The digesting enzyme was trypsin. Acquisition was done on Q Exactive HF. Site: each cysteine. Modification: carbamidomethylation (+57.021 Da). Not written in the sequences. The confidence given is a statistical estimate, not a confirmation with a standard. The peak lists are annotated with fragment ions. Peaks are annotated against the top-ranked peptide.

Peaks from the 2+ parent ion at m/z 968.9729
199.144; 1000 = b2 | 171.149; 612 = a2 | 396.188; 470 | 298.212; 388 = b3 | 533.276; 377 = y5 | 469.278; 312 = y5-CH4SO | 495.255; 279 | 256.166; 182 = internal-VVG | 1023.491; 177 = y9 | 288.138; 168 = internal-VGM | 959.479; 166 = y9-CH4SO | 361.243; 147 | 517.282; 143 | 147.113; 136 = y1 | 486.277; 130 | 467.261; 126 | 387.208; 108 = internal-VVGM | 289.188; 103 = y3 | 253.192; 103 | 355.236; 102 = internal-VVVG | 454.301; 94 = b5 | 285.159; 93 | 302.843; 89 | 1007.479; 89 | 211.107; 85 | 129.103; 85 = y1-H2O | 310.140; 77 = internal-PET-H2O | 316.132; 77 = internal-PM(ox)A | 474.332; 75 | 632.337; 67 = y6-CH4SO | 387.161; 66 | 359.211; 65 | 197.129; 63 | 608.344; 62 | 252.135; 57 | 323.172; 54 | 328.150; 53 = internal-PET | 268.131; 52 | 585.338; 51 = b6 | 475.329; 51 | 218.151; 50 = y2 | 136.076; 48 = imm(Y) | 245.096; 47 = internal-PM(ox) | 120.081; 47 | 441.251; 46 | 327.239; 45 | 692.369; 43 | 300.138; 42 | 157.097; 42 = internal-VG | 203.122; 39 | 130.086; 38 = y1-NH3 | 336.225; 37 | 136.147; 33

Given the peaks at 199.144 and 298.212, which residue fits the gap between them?
The gap comes to 99.068. The residue that fits is valine (V), residue mass 99.068.

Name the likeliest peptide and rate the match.
VVVVGMVDDPETYPM(ox)AAK
Estimated probability: 95%